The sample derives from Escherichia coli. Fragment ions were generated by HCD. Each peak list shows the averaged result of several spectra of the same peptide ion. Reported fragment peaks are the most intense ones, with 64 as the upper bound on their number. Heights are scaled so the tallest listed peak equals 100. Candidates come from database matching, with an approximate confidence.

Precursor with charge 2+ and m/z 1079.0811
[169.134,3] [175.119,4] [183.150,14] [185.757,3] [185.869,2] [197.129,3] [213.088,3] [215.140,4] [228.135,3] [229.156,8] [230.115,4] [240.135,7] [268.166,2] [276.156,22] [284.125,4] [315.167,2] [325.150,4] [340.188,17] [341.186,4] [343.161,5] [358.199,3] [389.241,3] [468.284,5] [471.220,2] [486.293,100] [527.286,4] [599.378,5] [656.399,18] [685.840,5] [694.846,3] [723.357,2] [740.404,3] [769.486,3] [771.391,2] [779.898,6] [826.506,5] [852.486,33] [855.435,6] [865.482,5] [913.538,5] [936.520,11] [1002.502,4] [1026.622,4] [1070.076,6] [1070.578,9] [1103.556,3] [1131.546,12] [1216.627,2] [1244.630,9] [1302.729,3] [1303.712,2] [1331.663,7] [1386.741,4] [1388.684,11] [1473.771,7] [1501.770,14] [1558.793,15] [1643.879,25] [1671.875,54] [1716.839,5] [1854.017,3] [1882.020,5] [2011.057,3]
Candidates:
- AVDNALRDFELSGIGLPIEK 99%
Mods: none | Chemical formula: C96H157N25O31 | Bond coverage: 15 of 19
Peak annotations:
* 486.29 = y4
* 1671.88 = b16
* 1643.88 = a16
* 276.16 = y2
* 656.40 = y6
* 340.19 = internal PIE
* 1558.79 = b15
* 1501.77 = b14
* 1131.55 = b10
* 936.52 = y17^2
* 1388.68 = b13
* 1244.63 = b11
* 1070.58 = precursor-NH3^2
* 1473.77 = a14
* 1331.66 = b12
* 855.44 = b8
* 779.90 = b15^2
* 1070.08 = precursor-H2O^2
* 913.54 = y9
* 468.28 = y4-H2O
* 599.38 = y5
* 685.84 = b13-H2O^2
* 826.51 = y8
* 1882.02 = b18
* 341.19 = internal PIE isotope
* 1026.62 = y10
* 1002.50 = b9
* 1103.56 = a10
* 2011.06 = b19
* 740.40 = b7
* 1854.02 = y17-H2O
* 694.85 = b13^2
* 389.24 = y3
* 1302.73 = y12
* 228.14 = internal GIG
* 769.49 = y7
* 268.17 = internal GLP
* 771.39 = b15-NH3^2
* 1303.71 = y12 isotope
* 471.22 = b5
* 1216.63 = a11
* 315.17 = internal SGIG